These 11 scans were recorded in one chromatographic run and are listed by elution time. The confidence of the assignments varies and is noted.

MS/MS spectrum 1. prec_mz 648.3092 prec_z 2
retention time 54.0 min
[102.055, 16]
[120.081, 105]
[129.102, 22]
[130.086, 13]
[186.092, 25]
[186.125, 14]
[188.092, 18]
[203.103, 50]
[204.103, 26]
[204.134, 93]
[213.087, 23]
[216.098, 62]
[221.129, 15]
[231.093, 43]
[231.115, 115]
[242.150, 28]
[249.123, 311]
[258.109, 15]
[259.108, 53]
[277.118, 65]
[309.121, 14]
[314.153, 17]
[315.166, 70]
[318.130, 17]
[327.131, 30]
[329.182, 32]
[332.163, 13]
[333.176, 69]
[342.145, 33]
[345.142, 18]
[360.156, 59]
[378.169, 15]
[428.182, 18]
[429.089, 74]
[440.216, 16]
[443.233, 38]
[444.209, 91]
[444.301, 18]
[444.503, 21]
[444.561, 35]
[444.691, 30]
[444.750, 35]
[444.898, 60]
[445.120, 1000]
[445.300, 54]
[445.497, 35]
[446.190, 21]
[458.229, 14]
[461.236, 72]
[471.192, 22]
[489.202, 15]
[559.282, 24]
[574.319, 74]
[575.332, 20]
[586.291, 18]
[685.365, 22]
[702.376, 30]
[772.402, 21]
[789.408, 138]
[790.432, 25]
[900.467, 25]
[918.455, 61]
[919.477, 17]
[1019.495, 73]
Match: EFTESQLQEGK [very high]
Calculated monoisotopic mass: 1294.6041 Da | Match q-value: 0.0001 | Protein: Transgelin (TAGLN, Q01995)
Marked peaks:
204.134,y2
333.176,y3
461.236,y4
574.319,y5
702.376,y6
789.408,y7
918.455,y8
1019.495,y9
277.118,b2
378.169,b3
129.102,y1-H2O
130.086,y1-NH3
186.125,y2-H2O
315.166,y3-H2O
443.233,y4-H2O
444.209,y4-NH3
259.108,b2-H2O
360.156,b3-H2O
489.202,b4-H2O
102.055,a1
249.123,a2
318.130,TES internal
327.131,ESQ-H2O internal
329.182,SQL internal
345.142,ESQ internal
446.190,TESQ internal
120.081,imm(F)

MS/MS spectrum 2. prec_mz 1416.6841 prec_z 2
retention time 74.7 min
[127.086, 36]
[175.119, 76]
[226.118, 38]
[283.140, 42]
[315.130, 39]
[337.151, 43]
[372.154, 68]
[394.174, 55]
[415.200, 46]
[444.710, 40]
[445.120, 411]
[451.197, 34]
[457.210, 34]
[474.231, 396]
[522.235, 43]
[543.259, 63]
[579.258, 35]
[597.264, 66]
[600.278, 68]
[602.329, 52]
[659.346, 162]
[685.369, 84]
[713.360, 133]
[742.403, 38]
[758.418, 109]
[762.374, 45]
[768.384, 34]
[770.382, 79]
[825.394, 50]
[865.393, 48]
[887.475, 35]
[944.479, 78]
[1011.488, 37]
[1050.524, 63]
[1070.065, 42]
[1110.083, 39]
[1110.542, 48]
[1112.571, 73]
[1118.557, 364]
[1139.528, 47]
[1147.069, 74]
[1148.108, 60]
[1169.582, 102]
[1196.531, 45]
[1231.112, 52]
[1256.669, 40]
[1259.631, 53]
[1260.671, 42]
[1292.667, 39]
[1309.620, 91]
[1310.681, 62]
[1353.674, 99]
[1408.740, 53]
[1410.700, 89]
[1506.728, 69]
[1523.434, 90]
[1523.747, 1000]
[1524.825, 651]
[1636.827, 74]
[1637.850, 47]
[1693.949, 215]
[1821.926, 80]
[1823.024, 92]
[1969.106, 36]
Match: M(ox)SAGQALDHPWVITM(ox)AAGSSMKNLQR [very low]; alternatively M(ox)SAGQALDHPWVITMAAGSSM(ox)KNLQR [very low]
Marked peaks (top candidate):
175.119,y1
1410.700,y13
1309.620,b12
1523.747,b14
762.374,b14++
944.479,y17-H2O++
1506.728,b14-NH3

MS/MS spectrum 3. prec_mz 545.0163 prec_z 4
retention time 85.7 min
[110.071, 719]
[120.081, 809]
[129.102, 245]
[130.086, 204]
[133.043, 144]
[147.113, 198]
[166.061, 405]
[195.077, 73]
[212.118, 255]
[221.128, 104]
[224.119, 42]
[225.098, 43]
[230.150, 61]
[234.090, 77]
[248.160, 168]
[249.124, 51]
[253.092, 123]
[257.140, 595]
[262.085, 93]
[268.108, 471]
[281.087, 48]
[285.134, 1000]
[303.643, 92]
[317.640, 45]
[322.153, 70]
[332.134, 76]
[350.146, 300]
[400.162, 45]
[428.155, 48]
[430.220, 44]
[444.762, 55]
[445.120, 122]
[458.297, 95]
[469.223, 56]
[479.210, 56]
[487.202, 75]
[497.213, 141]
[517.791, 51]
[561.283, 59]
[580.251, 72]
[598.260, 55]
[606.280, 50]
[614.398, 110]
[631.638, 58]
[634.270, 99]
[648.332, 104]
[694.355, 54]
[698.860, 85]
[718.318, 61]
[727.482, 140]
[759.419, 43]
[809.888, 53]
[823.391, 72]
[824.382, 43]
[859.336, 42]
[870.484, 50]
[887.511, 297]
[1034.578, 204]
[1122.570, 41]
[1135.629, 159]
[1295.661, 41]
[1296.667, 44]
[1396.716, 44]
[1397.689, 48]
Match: FHPDHFTC(cam)TFC(cam)LRPLTK [very high]
Calculated monoisotopic mass: 2176.0346 Da | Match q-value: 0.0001 | Protein: Transforming growth factor beta-1-induced transcript 1 protein (TGFB1I1, O43294)
Marked peaks:
147.113,y1
248.160,y2
458.297,y4
614.398,y5
727.482,y6
887.511,y7
1034.578,y8
517.791,y8++
1135.629,y9
1295.661,y10
648.332,y10++
1396.716,y11
698.860,y11++
631.638,y15+++
285.134,b2
497.213,b4
634.270,b5
317.640,b5++
606.280,b14+++
129.102,y1-H2O
130.086,y1-NH3
230.150,y2-H2O
870.484,y7-NH3
257.140,a2
221.128,FT-CO internal
225.098,DH-CO internal
234.090,TC(cam)-CO internal
249.124,FT internal
253.092,DH internal
262.085,TC(cam) internal
350.146,HPD internal
400.162,DHF internal
430.220,C(cam)LR internal
487.202,HPDH internal
598.260,PDHFT internal
110.071,imm(H)
120.081,imm(F)
133.043,imm(C(cam))
1296.667,y10 13C

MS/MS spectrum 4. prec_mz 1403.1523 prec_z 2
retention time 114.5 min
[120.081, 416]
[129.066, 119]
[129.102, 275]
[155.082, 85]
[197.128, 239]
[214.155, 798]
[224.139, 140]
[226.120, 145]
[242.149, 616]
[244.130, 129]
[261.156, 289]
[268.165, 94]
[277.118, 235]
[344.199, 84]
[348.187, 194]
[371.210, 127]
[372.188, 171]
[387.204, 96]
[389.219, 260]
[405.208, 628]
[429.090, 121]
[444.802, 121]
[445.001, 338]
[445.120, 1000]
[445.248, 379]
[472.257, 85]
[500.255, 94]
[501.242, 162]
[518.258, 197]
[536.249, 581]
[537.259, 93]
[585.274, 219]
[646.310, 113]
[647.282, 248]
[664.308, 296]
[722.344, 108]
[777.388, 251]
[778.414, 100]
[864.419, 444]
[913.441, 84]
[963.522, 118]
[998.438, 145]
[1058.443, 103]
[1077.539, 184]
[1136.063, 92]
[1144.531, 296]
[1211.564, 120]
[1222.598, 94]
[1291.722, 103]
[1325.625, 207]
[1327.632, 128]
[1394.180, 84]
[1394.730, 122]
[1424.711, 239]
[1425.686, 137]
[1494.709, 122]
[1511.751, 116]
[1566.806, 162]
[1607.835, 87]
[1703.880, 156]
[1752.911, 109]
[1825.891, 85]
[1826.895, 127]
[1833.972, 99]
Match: QIFEPGLGMEHC(cam)DTLNVSLQMGSNK [high]
Calculated monoisotopic mass: 2804.2932 Da | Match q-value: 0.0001 | Protein: Calponin-1 (CNN1, P51911)
Marked peaks:
261.156,y2
348.187,y3
405.208,y4
536.249,y5
664.308,y6
777.388,y7
864.419,y8
1077.539,y10
1144.531,y21++
242.149,b2
389.219,b3
518.258,b4
129.102,y1-H2O
244.130,y2-NH3
387.204,y4-H2O
646.310,y6-H2O
647.282,y6-NH3
224.139,b2-H2O
371.210,b3-H2O
372.188,b3-NH3
500.255,b4-H2O
501.242,b4-NH3
214.155,a2
155.082,PG internal
268.165,PGL internal
277.118,FE internal
120.081,imm(F)

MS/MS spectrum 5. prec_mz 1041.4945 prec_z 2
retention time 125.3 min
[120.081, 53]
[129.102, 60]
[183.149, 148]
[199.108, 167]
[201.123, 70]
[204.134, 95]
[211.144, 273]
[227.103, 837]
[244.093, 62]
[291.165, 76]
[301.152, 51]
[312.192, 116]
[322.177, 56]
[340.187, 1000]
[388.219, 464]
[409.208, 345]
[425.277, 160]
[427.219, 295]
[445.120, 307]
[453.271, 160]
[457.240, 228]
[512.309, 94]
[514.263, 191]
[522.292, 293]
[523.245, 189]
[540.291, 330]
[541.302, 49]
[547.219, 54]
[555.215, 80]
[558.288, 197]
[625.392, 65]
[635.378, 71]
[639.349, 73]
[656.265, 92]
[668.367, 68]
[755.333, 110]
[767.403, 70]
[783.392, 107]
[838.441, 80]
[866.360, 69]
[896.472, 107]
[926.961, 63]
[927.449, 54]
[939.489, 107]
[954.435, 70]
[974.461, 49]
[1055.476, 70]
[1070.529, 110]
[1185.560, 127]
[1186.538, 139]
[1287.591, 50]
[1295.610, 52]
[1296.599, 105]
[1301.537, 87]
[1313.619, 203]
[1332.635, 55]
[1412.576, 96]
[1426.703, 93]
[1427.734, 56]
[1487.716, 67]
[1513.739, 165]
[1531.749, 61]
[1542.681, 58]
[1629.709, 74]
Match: LEPLSQDEDQHADLTQSR [moderate]; alternatively LPELSQDEDQHADLTQSR [very low]
Marked peaks (top candidate):
1542.681,y13
1629.709,y14
340.187,b3
453.271,b4
668.367,b6
783.392,b7
954.435,b17++
322.177,b3-H2O
522.292,b5-H2O
312.192,a3
425.277,a4
427.219,EPLS internal

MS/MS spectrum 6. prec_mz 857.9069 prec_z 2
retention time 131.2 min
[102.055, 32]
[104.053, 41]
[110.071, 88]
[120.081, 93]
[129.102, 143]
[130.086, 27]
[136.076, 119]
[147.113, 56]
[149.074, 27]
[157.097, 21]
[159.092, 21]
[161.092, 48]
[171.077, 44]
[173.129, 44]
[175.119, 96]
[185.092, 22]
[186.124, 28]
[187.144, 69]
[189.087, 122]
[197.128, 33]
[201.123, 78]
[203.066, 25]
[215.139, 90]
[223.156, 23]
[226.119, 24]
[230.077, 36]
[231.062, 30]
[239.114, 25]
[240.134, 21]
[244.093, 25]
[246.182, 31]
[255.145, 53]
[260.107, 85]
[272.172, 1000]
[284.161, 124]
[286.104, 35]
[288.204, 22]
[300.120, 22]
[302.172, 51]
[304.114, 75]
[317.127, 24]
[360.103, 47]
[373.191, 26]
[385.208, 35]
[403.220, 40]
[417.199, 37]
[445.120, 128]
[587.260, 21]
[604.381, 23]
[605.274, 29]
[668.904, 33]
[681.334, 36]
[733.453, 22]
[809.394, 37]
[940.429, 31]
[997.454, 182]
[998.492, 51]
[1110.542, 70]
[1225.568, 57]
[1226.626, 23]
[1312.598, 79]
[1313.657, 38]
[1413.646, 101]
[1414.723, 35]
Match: TSITSDIGMQFFDPR [very high]
Calculated monoisotopic mass: 1713.8032 Da | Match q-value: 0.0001 | Protein: Beta-sarcoglycan (SGCB, Q16585)
Marked peaks:
175.119,y1
272.172,y2
681.334,y5
809.394,y6
940.429,y7
997.454,y8
1110.542,y9
1225.568,y10
1312.598,y11
1413.646,y12
189.087,b2
302.172,b3
403.220,b4
605.274,b6
255.145,y2-NH3
171.077,b2-H2O
284.161,b3-H2O
385.208,b4-H2O
161.092,a2
173.129,SI-CO internal
187.144,IT-CO internal
197.128,IT-H2O internal
201.123,SI internal
203.066,SD internal
215.139,IT internal
260.107,MQ internal
286.104,TSD-H2O internal
304.114,TSD internal
317.127,GMQ internal
417.199,ITSD internal
104.053,imm(M)
120.081,imm(F)

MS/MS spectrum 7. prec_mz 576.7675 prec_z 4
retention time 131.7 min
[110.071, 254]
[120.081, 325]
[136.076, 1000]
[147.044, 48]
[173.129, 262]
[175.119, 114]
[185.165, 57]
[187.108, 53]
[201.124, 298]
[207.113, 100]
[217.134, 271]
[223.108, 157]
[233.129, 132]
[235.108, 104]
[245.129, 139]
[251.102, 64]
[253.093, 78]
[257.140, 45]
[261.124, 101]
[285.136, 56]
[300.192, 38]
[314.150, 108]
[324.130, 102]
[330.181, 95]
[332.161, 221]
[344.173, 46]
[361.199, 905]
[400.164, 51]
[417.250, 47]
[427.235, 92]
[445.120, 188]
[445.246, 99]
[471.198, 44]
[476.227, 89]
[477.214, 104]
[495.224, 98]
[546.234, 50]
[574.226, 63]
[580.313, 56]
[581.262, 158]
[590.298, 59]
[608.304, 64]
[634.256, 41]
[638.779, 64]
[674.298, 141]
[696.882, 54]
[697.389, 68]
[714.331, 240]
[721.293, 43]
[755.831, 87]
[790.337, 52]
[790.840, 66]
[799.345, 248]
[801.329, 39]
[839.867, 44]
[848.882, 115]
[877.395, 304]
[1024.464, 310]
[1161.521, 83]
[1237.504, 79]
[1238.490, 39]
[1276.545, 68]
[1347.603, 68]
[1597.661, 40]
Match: YPFSIVSYADHFYHTDWR [very high]
Calculated monoisotopic mass: 2303.0436 Da | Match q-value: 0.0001 | Protein: Nidogen-2 (NID2, Q14112)
Marked peaks:
175.119,y1
361.199,y2
476.227,y3
714.331,y5
877.395,y6
1024.464,y7
1161.521,y8
581.262,y8++
1276.545,y9
638.779,y9++
674.298,y10++
755.831,y11++
799.345,y12++
848.882,y13++
261.124,b2
495.224,b4
608.304,b5
344.173,y2-NH3
790.337,y12-H2O++
790.840,y12-NH3++
839.867,y13-H2O++
477.214,b4-H2O
590.298,b5-H2O
233.129,a2
580.313,a5
173.129,SI-CO internal
187.108,VS internal
201.124,SI internal
207.113,FS-CO internal
217.134,PF-CO internal
223.108,SY-CO internal
235.108,FS internal
245.129,PF internal
251.102,SY internal
253.093,DH internal
257.140,HF-CO internal
285.136,HF internal
300.192,SIV internal
314.150,PFS-H2O internal
324.130,ADH internal
332.161,PFS internal
400.164,DHF internal
445.246,PFSI internal
471.198,ADHF internal
110.071,imm(H)
120.081,imm(F)
136.076,imm(Y)

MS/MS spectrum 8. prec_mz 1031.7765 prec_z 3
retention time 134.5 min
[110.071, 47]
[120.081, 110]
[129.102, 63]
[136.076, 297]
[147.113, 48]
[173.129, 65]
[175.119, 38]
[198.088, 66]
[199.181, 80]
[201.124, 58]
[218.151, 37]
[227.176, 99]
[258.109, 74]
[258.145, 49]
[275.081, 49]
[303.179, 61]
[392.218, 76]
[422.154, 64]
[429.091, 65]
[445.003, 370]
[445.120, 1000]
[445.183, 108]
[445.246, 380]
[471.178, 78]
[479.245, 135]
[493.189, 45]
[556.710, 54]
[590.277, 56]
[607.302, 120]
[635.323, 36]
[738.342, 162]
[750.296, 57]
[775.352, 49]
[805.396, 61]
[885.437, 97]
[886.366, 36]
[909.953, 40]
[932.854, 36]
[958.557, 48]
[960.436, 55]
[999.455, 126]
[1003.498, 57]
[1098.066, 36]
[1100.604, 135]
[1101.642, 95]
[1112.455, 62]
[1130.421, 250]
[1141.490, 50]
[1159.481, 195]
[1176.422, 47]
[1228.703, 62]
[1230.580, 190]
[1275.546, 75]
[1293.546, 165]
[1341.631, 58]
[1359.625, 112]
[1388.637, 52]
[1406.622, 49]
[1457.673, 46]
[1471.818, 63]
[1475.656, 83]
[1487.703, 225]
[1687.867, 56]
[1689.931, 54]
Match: GTGAGGDSGPEEDYLSLGAEAC(cam)NFMQSSSAK [high]
Calculated monoisotopic mass: 3092.2975 Da | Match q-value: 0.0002 | Protein: Synaptopodin-2 (SYNPO2, Q9UMS6)
Marked peaks:
147.113,y1
218.151,y2
392.218,y4
479.245,y5
607.302,y6
738.342,y7
999.455,y9
1159.481,y10
886.366,b11
1130.421,b13
129.102,y1-H2O
201.124,y2-NH3
590.277,y6-NH3
1141.490,y10-H2O
198.088,b3-H2O
258.109,GAE internal
258.145,SLG internal
493.189,AC(cam)NF internal
120.081,imm(F)
136.076,imm(Y)

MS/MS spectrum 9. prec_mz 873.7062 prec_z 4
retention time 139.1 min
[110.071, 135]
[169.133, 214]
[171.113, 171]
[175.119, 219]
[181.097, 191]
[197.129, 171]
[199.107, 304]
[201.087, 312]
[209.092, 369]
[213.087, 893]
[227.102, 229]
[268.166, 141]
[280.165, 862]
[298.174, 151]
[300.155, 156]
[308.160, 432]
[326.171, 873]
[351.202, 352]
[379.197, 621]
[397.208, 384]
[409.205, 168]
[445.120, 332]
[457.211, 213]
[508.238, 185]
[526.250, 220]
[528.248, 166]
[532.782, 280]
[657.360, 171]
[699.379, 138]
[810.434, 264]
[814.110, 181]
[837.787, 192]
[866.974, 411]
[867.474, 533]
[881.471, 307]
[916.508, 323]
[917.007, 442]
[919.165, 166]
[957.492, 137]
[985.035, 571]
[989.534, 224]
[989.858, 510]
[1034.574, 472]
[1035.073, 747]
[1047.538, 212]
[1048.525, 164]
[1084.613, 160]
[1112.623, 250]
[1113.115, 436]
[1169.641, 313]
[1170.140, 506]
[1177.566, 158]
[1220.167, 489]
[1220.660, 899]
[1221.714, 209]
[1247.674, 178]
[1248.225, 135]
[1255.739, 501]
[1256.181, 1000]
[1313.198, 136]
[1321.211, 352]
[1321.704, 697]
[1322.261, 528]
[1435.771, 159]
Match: EPVAEPDIMATNGVVHVITNVLQPPANRPQER [high]
Calculated monoisotopic mass: 3490.7991 Da | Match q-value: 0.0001 | Protein: Transforming growth factor-beta-induced protein ig-h3 (TGFBI, Q15582)
Marked peaks:
175.119,y1
532.782,y9++
810.434,y14++
866.974,y15++
916.508,y16++
985.035,y17++
1034.574,y18++
1112.623,y20++
1169.641,y21++
1220.167,y22++
1321.211,y24++
989.534,y27+++
227.102,b2
326.171,b3
397.208,b4
526.250,b5
1047.538,y9-NH3
209.092,b2-H2O
308.160,b3-H2O
379.197,b4-H2O
508.238,b5-H2O
199.107,a2
298.174,a3
268.166,PVA internal
300.155,VAE internal
457.211,PDIM internal
528.248,PDIMA internal
110.071,imm(H)
867.474,y15++ 13C
917.007,y16++ 13C
1035.073,y18++ 13C
1113.115,y20++ 13C
1170.140,y21++ 13C
1220.660,y22++ 13C
1321.704,y24++ 13C

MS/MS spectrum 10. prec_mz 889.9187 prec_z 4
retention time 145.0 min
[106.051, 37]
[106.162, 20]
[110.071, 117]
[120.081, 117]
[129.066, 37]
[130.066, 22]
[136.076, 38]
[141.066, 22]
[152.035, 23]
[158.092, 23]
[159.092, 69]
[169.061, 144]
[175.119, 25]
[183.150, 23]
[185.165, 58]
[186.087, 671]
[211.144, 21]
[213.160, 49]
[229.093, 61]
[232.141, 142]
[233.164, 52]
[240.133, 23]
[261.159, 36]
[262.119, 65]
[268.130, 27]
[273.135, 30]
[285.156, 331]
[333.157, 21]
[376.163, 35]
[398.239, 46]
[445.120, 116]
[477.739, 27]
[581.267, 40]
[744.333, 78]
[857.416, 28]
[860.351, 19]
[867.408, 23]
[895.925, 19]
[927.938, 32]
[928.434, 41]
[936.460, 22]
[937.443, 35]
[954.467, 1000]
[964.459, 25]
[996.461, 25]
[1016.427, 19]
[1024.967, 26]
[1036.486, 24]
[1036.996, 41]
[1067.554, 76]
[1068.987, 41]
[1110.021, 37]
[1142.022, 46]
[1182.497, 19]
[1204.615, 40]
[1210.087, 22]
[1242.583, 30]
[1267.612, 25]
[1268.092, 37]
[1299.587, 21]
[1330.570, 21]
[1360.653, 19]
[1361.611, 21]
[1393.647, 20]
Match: GQVLFNNWDSIFSGHGGQFNM(ox)HIPIYSFDGR [very high]
Calculated monoisotopic mass: 3555.6419 Da | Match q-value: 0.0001 | Protein: Collagen alpha-1(XV) chain (COL15A1, P39059)
Marked peaks:
175.119,y1
232.141,y2
581.267,y5
744.333,y6
857.416,y7
954.467,y8
477.739,y8++
1067.554,y9
1204.615,y10
927.938,y16++
996.461,y17++
1024.967,y18++
1142.022,y20++
1299.587,y23++
186.087,b2
285.156,b3
398.239,b4
936.460,y8-H2O
937.443,y8-NH3
964.459,y17-CH4SO++
1110.021,y20-CH4SO++
169.061,b2-NH3
268.130,b3-NH3
158.092,a2
183.150,IP-CO internal
185.165,VL-CO internal
211.144,IP internal
213.160,VL internal
229.093,NN internal
233.164,LF-CO internal
261.159,LF internal
262.119,FN internal
333.157,GQF internal
376.163,FNN internal
110.071,imm(H)
120.081,imm(F)
136.076,imm(Y)
159.092,imm(W)
928.434,y16++ 13C

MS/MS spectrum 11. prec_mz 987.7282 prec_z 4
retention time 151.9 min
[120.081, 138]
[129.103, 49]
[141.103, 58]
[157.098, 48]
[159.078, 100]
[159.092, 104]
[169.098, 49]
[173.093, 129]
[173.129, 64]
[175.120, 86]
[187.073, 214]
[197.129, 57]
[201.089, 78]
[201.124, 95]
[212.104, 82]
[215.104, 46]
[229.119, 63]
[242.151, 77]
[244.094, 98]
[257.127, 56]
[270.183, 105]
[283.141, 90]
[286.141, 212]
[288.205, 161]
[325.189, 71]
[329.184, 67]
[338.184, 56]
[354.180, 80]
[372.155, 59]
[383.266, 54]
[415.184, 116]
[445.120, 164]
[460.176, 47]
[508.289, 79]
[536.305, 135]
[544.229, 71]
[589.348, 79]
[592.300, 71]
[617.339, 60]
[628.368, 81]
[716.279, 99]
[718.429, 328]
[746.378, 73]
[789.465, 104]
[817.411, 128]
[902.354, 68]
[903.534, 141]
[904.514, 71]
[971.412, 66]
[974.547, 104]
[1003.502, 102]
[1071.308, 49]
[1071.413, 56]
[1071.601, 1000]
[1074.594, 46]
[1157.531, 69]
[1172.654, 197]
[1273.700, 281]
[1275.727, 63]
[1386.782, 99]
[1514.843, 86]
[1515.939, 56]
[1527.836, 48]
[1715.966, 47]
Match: DAVEEGDWTATVVDQQDC(cam)TLSLQLTTPANAPIGLYR [high]
Calculated monoisotopic mass: 3946.8895 Da | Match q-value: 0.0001 | Protein: Protein-glutamine gamma-glutamyltransferase 2 (TGM2, P21980)
Marked peaks:
175.120,y1
338.184,y2
508.289,y4
718.429,y6
789.465,y7
974.547,y9
1071.601,y10
536.305,y10++
1172.654,y11
1273.700,y12
1386.782,y13
1514.843,y14
187.073,b2
286.141,b3
415.184,b4
544.229,b5
716.279,b7
902.354,b8
159.078,a2
141.103,PA-CO internal
169.098,PA internal
173.093,TA internal
173.129,TV-CO internal
201.124,TV internal
215.104,VD internal
229.119,VE internal
242.151,LQ internal
244.094,DQ internal
257.127,QQ internal
283.141,PAN internal
329.184,SLQ internal
354.180,PANA internal
372.155,DQQ internal
159.092,imm(W)

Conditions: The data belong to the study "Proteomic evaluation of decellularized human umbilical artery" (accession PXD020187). The sample material stems from Homo sapiens. Conditions of this sample: material: umbilical artery; treatment: native (not decellularized). Digestion of the proteins employed trypsin. Which instrument and fragmentation? LTQ and HCD.